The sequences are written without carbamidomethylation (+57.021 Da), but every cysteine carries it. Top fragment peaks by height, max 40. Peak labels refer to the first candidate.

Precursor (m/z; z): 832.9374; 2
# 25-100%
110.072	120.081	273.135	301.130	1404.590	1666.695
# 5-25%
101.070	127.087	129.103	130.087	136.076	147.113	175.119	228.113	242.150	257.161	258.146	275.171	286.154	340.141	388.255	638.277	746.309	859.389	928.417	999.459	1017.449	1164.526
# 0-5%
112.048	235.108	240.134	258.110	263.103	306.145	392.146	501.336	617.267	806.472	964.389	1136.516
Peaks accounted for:
  101.070 imm. Q
  110.072 imm. H
  120.081 imm. F
  129.103 y1-H2O
  130.087 y1-NH3
  136.076 imm. Y
  147.113 y1
  242.150 internal LQ
  257.161 y2-H2O
  258.110 internal QE
  258.146 y2-NH3
  273.135 a2
  275.171 y2
  301.130 b2
  306.145 internal SAF
  388.255 y3
  501.336 y4
  617.267 b5
  746.309 b6
  806.472 y7
  859.389 b7
  928.417 b8-H2O
  999.459 b9-H2O
  1017.449 b9
  1164.526 b10
Shortlist:
- HYSTQEISAFILQK (99%)
Formula: C76H117N19O23 | Monoisotopic mass: 1663.8570 Da | Precursor error: +2.0 ppm | Matched intensity: 68% | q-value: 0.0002 | Residues whose order the peaks leave open: H1-Y2, S3-Q5, S8-A9

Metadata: Sample details: organism: Treponema pedis; material: cell pellet. The proteins were cleaved with trypsin. Tandem mass spectra were obtained on Q Exactive.